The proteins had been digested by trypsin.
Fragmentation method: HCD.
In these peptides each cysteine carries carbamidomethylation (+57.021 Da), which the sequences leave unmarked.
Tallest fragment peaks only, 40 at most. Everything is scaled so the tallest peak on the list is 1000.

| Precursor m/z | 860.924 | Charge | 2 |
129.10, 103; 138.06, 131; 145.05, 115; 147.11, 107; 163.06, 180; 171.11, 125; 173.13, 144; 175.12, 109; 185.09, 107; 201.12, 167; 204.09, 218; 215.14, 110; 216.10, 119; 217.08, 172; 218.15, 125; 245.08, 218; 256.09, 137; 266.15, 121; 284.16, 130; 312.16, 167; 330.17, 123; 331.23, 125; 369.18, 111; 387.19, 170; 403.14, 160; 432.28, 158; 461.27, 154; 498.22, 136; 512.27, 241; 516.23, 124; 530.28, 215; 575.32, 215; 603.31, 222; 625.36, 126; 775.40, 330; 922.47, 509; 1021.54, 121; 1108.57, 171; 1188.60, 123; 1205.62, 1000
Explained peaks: y1 = 147.11; y4 = 461.27; y5 = 575.32; y7 = 775.40; y8 = 922.47; y9 = 1021.54; y10 = 1108.57; y11 = 1205.62; y11++ = 603.31; b2 = 171.11; b4 = 387.19; b5 = 516.23; y1-H2O = 129.10; y11-NH3 = 1188.60; b4-H2O = 369.18; b5-H2O = 498.22; PS internal = 185.09; TD internal = 217.08; DE internal = 245.08; PSV-H2O internal = 266.15; PSV internal = 284.16; GTDE internal = 403.14
Interpretation: LGTDEPSVFAENSNIK (prob. 99%)
Elemental formula: C74H117N19O28 | Monoisotopic mass: 1719.8315 Da